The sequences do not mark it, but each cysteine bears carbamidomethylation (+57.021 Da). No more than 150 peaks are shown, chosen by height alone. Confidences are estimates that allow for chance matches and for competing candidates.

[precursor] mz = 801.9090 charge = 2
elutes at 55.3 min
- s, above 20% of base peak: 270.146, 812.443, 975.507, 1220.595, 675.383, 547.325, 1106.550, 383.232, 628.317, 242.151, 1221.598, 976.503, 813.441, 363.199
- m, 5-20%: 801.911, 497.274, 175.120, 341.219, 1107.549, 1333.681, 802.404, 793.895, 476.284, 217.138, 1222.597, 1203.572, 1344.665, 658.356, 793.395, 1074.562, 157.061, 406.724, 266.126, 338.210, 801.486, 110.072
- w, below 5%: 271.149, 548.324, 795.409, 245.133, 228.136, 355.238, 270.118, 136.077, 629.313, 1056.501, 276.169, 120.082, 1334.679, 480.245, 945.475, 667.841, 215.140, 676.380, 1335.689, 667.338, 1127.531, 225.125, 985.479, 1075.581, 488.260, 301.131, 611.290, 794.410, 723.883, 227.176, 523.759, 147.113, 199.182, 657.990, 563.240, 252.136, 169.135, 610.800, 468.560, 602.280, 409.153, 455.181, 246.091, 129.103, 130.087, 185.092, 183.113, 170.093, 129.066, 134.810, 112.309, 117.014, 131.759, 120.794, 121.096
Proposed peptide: [Acetyl]-NLLNMYHQALSTR 99%
Formula: C69H111N21O21S; Matched intensity: 87%; Organism: Homo sapiens; Observed mass: 1601.803 Da; Residues whose order the peaks leave open: none
Assignments:
m/z 110.072: immonium H
m/z 129.066: a1
m/z 136.077: immonium Y
m/z 157.061: b1
m/z 175.120: y1
m/z 199.182: int. LL-CO
m/z 227.176: int. LL
m/z 228.136: int. LN
m/z 242.151: a2
m/z 246.091: int. NM
m/z 252.136: b2-H2O
m/z 266.126: int. HQ
m/z 270.146: b2
m/z 271.149: b2 iso1
m/z 276.169: y2
m/z 301.131: int. YH
m/z 341.219: int. LLN
m/z 355.238: a3
m/z 363.199: y3
m/z 383.232: b3
m/z 406.724: y7++
m/z 476.284: y4
m/z 480.245: b4-NH3
m/z 488.260: y8++
m/z 497.274: b4
m/z 547.325: y5
m/z 548.324: y5 iso1
m/z 602.280: y10-NH3++
m/z 610.800: y10++
m/z 611.290: b5-NH3
m/z 628.317: b5
m/z 658.356: y6-NH3
m/z 667.338: y11++
m/z 667.841: y11++ iso1
m/z 675.383: y6
m/z 723.883: y12++
m/z 793.395: parent-NH3++
m/z 793.895: parent-NH3++ iso1
m/z 795.409: y7-NH3
m/z 801.911: parent++
m/z 812.443: y7
m/z 813.441: y7 iso1
m/z 975.507: y8
m/z 976.503: y8 iso1
m/z 1056.501: b8
m/z 1106.550: y9
m/z 1107.549: y9 iso1
m/z 1127.531: b9
m/z 1203.572: y10-NH3
m/z 1220.595: y10
m/z 1221.598: y10 iso1
m/z 1222.597: y10 iso2
m/z 1333.681: y11
m/z 1334.679: y11 iso1
m/z 1335.689: y11 iso2

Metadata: The sample is from Homo sapiens. Digestion was done with trypsin. The peptide ions were fragmented by HCD.